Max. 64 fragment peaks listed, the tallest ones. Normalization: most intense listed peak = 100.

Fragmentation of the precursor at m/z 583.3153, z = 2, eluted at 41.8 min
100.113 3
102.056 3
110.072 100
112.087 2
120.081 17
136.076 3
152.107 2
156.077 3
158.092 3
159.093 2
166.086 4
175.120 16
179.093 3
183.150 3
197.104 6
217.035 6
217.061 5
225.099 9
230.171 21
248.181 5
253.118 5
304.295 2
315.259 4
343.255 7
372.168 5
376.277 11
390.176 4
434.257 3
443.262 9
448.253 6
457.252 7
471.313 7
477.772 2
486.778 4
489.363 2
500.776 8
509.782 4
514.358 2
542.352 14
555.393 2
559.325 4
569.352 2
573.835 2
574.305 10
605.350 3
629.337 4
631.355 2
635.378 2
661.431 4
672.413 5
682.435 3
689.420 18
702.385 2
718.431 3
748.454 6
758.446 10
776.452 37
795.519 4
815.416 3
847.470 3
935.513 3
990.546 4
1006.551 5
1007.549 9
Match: [TMT6plex]-LQAFSHSF 0.99
Modified residues: a TMT 6/10/11-plex tag on the N-terminus
Molecular formula: C52[13C]4H81N12[15N]O14
Monoisotopic mass: 1164.6130 Da
Precursor error: +2.6 ppm
Bond coverage: 7 of 7
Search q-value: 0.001
Taxon: Rattus norvegicus
Neutral mass: 1164.616 Da
Cleavage: one end was not made by the enzyme
Annotated peaks:
166.086	y(1)+ +F
253.118	y(2)+ +S
390.176	y(3)+ +H
343.255	b(1)+ +[TMT6plex]-L
471.313	b(2)+ +Q
542.352	b(3)+ +A
689.420	b(4)+ +F
776.452	b(5)+ +S
500.776	b(7)++ +HS
372.168	y(3)-H2O+
758.446	b(5)-H2O+
448.253	b(6)-H2O++
315.259	a(1)+
514.358	a(3)+
748.454	a(5)+
574.305	parent-H2O++
197.104	int SH-CO
225.099	int SH
110.072	immonium H
120.081	immonium F
230.171	intact tag

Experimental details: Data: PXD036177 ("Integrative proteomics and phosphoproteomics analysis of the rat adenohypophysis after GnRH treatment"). The material is from Rattus norvegicus. The sample: material: adenohypophysis; multiplexed conditions: negative control and GnRH (gonadorelin) treated. Cleaved with trypsin. Spectra from Q Exactive HF, fragmentation method HCD.